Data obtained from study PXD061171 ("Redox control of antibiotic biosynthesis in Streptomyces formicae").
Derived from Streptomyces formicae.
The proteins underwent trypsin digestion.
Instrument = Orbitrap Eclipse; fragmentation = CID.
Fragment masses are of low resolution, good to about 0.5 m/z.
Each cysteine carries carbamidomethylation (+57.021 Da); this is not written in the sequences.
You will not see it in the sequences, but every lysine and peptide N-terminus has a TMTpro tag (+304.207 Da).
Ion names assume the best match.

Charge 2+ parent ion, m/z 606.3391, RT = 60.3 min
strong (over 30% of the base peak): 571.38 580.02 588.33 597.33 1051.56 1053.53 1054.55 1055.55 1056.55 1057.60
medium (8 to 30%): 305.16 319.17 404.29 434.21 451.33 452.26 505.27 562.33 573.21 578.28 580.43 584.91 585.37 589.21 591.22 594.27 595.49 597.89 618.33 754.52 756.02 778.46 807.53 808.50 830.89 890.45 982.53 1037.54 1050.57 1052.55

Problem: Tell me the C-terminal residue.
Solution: R = arginine.

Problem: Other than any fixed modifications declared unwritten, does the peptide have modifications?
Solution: No, nothing to report.

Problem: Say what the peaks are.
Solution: precursor-H2O++ = 597.33, y7 = 778.46, b6 = 890.45, b1 = 434.21, b2 = 505.27, b7 = 1037.54, y5 = 594.27, y2-NH3 = 305.16, b3 = 618.33

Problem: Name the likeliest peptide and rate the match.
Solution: EALSNAFR
Estimated probability: 99%

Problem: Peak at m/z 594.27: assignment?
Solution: What appears at m/z 594.27 is y5, namely the last 5 residues (SNAFR), charge 1+.

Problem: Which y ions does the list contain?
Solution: y5 and y7.

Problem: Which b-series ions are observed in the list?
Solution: b1, b2, b3, b6 and b7.